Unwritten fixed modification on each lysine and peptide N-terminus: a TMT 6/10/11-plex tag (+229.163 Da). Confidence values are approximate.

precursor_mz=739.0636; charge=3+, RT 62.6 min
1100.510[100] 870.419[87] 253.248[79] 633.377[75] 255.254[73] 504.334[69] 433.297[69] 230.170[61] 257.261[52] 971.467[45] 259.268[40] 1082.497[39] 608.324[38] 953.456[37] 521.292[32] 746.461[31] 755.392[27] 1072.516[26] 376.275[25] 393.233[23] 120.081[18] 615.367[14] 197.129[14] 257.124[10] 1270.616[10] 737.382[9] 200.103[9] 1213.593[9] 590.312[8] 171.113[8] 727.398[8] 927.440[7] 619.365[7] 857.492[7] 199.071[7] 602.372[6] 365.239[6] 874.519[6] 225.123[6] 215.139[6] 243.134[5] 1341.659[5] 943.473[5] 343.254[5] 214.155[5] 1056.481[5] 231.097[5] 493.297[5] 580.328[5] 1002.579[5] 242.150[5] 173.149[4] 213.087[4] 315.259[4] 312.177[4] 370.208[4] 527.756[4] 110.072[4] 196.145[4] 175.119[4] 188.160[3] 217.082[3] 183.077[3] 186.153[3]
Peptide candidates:
1) YQSFDTEIGAQIEAGK, 99%
Modifications: only the fixed ones
Theoretical neutral mass: 2214.1574 Da
Error: +5.2 ppm
Explained intensity: 75%
Organism: Pisum sativum
Precursor neutral mass: 2214.169 Da
Assignments: 376.28 y1, 433.30 y2, 504.33 y3, 633.38 y4, 746.46 y5, 874.52 y6, 1002.58 y8, 393.23 b1, 521.29 b2, 608.32 b3, 755.39 b4, 870.42 b5, 971.47 b6, 1100.51 b7, 1213.59 b8, 1270.62 b9, 1341.66 b10, 615.37 y4-H2O, 857.49 y6-NH3, 590.31 b3-H2O, 737.38 b4-H2O, 953.46 b6-H2O, 1082.50 b7-H2O, 365.24 a1, 493.30 a2, 580.33 a3, 727.40 a4, 943.47 a6, 1072.52 a7, 171.11 internal IG, 199.07 internal DT-H2O, 200.10 internal AQ, 213.09 internal TE-H2O, 214.16 internal QI-CO, 215.14 internal EI-CO, 217.08 internal DT, 225.12 internal EI-H2O, 231.10 internal TE, 242.15 internal QI, 243.13 internal EI, 257.12 internal GAQ, 370.21 internal IGAQ, 120.08 imm. F, 230.17 cleaved tag

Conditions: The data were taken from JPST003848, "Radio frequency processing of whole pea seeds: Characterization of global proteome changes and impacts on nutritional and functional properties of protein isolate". The sample was sourced from Lathyrus oleraceus subsp. oleraceus. Sample conditions: material: seed protein isolate. Proteolysis was carried out with trypsin. The data come from Q Exactive.